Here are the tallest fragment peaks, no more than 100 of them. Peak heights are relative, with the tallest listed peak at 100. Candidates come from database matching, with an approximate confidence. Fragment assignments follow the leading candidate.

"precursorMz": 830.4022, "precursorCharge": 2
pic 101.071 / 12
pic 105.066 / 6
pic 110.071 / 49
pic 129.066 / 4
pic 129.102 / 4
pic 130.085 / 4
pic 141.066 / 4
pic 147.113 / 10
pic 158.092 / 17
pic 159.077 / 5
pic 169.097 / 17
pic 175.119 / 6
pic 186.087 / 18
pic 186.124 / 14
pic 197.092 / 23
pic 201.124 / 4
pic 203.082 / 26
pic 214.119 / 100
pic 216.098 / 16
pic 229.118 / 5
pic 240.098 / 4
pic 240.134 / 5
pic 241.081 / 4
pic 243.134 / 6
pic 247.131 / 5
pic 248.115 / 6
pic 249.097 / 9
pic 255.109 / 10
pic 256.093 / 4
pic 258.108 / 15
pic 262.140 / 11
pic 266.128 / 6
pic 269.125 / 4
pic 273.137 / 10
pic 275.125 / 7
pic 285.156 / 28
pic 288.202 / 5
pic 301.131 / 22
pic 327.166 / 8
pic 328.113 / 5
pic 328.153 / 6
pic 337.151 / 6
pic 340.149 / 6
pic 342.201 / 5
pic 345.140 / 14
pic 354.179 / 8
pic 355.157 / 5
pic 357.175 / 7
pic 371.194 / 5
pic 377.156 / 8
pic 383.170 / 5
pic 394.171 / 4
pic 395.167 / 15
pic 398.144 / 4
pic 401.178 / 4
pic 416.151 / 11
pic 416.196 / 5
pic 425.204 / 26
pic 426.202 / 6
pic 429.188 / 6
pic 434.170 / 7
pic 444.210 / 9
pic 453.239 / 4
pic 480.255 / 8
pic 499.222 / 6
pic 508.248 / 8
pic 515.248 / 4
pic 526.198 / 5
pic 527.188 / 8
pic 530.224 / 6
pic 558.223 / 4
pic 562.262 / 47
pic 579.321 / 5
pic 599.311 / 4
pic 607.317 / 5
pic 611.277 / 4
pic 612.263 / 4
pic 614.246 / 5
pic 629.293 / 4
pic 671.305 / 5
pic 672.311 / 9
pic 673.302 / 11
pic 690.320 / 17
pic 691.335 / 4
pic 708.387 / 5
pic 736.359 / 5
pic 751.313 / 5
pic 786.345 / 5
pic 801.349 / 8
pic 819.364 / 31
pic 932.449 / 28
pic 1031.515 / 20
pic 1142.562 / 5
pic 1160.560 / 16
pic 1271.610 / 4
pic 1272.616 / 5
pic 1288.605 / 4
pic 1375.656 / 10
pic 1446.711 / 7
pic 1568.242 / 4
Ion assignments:
- y1 +K, 147.113
- y2 +D, 262.140
- y3 +Y, 425.204
- y4 +H, 562.262
- y5 +Q, 690.320
- y6 +E, 819.364
- y7 +I, 932.449
- y8 +V, 1031.515
- y9 +E, 1160.560
- y11 +SQ, 1375.656
- b2 +VN, 214.119
- b3 +A, 285.156
- b6 +SQE, 629.293
- y1-H2O, 129.102
- y1-NH3, 130.085
- y5-H2O, 672.311
- y6-H2O, 801.349
- b2-NH3, 197.092
- b4-H2O, 354.179
- b4-NH3, 355.157
- b6-H2O, 611.277
- b6-NH3, 612.263
- a2, 186.124
- internal-AS-H2O, 141.066
- internal-NA-CO, 158.092
- internal-AS, 159.077
- internal-NA, 186.087
- internal-EV-CO, 201.124
- internal-SQ, 216.098
- internal-EV, 229.118
- internal-QE-H2O, 240.098
- internal-IE, 243.134
- internal-QE, 258.108
- internal-HY-CO, 273.137
- internal-HY, 301.131
- internal-EVI, 342.201
- internal-SQE, 345.140
- internal-QEV, 357.175
- internal-IEQ, 371.194
- internal-EQH-H2O, 377.156
- internal-EQH, 395.167
- internal-NASQ, 401.178
- internal-QHY, 429.188
- internal-SQEV, 444.210
- internal-IEQH, 508.248
- immonium Q, 101.071
- immonium H, 110.071
Sequence: VNASQEVIEQHYDK
Probability: 99%
Mods: none | Precursor error: -0.1 ppm | Share of listed intensity explained: 68% | Cleavages seen: 11 of 13 | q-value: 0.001 | Species: Haloferax volcanii

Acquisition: Sample source (organism): Haloferax volcanii. Sample details: material: cytoplasmic extract, nickel affinity eluate; extract: His6-tag co-affinity isolation, tryptic digest. The digesting enzyme was trypsin. Acquisition details: instrument LTQ Orbitrap Velos, fragmentation HCD.